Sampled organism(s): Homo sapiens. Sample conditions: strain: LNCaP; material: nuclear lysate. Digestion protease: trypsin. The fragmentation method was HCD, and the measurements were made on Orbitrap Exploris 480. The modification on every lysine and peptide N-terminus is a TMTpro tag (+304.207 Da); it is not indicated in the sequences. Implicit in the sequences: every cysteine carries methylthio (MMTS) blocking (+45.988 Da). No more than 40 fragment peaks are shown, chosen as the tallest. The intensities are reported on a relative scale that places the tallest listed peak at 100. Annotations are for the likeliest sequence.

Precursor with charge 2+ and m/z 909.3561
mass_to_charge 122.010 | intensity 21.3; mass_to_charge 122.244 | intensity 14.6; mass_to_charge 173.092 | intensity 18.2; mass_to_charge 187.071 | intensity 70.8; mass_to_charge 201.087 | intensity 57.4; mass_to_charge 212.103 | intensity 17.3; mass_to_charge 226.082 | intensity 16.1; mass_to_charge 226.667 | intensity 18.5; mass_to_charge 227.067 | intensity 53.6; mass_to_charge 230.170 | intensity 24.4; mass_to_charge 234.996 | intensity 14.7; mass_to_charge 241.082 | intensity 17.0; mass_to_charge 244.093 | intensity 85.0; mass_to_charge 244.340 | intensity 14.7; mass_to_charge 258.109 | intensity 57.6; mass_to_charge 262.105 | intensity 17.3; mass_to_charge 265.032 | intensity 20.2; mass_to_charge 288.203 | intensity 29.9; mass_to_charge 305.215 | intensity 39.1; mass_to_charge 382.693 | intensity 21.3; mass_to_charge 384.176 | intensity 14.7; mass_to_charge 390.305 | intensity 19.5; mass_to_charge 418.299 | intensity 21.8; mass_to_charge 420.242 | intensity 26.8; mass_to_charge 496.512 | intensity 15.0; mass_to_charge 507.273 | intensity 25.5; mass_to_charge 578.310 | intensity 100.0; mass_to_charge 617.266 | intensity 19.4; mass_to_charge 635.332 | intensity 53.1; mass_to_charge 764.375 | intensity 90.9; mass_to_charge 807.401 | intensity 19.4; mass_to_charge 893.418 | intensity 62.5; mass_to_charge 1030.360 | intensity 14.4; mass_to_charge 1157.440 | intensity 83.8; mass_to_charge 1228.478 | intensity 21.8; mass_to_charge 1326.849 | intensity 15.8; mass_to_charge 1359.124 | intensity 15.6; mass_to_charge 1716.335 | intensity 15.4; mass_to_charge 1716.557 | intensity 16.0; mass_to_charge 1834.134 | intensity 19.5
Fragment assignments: {"173.092": "int(AE-CO)", "187.071": "int(GE)", "201.087": "int(AE)", "244.093": "y2-H2O", "258.109": "int(AGE)", "262.105": "y2", "265.032": "int(CD)", "305.215": "tag ion", "420.242": "b1", "507.273": "b2", "578.310": "b3", "635.332": "b4", "764.375": "b5", "893.418": "b6", "1157.440": "b8", "1228.478": "b9"}
Interpretation: DSAGEECDAAEGAEN
Assignment confidence: confident, 99%
Modified residues: only the fixed ones
Elemental formula: C63[13C]7H109N17[15N]2O33S2
Calculated monoisotopic mass: 1816.7052 Da
Intensity explained: 64%
Bond coverage: 9 of 14
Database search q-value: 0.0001
Protein: 14-3-3 protein theta (YWHAQ, P27348)
Protein positions: 231-245
Species: Homo sapiens
Observed mass: 1816.698 Da
Termini: one end was not made by the enzyme